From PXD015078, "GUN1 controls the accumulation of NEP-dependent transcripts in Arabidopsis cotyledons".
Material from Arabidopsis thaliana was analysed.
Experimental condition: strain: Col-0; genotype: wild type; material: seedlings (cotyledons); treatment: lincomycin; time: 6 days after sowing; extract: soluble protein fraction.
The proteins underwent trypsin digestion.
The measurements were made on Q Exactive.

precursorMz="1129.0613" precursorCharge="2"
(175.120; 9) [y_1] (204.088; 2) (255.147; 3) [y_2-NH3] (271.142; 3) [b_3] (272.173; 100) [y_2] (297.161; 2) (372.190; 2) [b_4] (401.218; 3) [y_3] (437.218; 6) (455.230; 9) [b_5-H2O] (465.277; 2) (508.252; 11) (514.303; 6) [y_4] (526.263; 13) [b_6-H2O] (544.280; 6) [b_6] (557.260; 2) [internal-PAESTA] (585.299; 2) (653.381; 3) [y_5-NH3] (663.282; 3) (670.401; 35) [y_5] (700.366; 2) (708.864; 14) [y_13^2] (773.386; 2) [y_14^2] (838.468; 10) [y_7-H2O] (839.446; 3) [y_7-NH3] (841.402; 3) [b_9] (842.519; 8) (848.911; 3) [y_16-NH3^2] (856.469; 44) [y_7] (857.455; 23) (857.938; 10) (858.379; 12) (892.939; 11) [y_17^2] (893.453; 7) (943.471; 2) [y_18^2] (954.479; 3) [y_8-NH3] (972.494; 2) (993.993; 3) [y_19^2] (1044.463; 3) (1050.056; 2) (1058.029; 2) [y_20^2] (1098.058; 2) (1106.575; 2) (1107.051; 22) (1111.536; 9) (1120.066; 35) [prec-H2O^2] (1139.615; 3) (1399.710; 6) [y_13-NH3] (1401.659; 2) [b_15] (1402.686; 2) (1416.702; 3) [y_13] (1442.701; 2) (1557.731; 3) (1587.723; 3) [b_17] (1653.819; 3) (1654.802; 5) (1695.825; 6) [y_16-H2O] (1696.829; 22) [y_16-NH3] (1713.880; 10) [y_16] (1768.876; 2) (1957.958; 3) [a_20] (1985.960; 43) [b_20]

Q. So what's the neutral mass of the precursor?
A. 2256.108 Da. Working: subtract the proton mass 1.00728 from the m/z, then multiply by 2.

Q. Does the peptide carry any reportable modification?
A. Negative.

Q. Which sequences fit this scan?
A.
1. AAQTTAPAESTASVDADRLEPR (confidence 0.99)